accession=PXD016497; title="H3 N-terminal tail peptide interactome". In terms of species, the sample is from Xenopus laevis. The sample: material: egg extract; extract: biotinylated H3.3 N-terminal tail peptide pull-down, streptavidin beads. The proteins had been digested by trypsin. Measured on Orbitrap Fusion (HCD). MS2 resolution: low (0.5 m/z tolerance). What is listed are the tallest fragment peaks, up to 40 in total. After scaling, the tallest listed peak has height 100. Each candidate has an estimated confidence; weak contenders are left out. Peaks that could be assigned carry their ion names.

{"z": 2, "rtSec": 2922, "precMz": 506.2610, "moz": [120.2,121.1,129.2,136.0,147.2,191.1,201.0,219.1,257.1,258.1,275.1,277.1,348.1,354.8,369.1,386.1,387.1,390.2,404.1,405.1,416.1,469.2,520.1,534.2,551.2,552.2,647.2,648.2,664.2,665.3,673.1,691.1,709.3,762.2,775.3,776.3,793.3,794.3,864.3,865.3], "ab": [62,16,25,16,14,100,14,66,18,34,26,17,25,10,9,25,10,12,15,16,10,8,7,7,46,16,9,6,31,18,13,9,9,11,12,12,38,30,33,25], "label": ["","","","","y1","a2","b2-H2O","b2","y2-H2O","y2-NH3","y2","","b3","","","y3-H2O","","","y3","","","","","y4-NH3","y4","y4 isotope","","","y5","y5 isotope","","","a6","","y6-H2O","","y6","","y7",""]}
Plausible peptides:
  FAEIFEQK [near certain, 99%]
Modified residues: none
Formula: C48H70N10O14
Monoisotopic mass: 1010.5073 Da
Cleavages seen: 7 of 7
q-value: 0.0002
Precursor neutral mass: 1010.507 Da